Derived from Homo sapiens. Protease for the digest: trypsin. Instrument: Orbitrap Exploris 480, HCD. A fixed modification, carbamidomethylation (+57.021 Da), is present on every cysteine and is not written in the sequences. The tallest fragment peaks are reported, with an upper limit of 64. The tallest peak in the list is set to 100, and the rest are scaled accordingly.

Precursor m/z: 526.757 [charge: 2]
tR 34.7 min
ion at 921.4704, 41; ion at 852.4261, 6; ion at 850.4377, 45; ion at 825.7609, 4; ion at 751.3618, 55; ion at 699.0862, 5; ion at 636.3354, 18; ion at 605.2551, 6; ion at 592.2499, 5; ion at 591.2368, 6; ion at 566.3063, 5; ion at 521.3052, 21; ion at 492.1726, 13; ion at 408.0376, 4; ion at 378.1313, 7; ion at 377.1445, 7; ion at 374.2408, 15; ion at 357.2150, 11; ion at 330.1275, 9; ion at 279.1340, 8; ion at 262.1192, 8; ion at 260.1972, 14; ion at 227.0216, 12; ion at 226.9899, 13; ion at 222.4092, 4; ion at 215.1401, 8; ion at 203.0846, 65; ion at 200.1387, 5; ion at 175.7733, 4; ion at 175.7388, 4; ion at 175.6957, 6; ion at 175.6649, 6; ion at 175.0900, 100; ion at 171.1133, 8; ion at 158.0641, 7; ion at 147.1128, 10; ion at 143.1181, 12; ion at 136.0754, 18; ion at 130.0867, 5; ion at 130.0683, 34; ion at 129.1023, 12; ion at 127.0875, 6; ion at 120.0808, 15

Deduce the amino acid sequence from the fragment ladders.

With a charge of 2+, the precursor at m/z 526.757 amounts to 1051.499 Da as a neutral molecule.

y ions in order from the C-terminus, measured from water plus a proton (19.018):
y1 147.1128: +128.0950 = K
y2 260.1972: +113.0844 = L/I
y3 374.2408: +114.0436 = N
y4 521.3052: +147.0644 = F
y5 636.3354: +115.0302 = D
y6 751.3618: +115.0264 = D
y7 850.4377: +99.0759 = V
y8 921.4704: +71.0327 = A
From the last y ion up to MH+: 131.04 = M

The assignment is MAVDDFNLK, and calculation gives its mass as 1051.501 Da. These steps cannot tell L from I.

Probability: 99%
Ion assignments:
* 147.1128 = y1
* 260.1972 = y2
* 374.2408 = y3
* 521.3052 = y4
* 636.3354 = y5
* 751.3618 = y6
* 850.4377 = y7
* 921.4704 = y8
* 203.0846 = b2
* 129.1023 = y1-H2O
* 130.0867 = y1-NH3
* 357.2150 = y3-NH3
* 175.0900 = a2
* 143.1181 = internal AV-CO
* 171.1133 = internal AV
* 262.1192 = internal FN
* 330.1275 = internal VDD
* 377.1445 = internal DFN
* 378.1313 = internal DDF
* 492.1726 = internal DDFN
* 120.0808 = imm(F)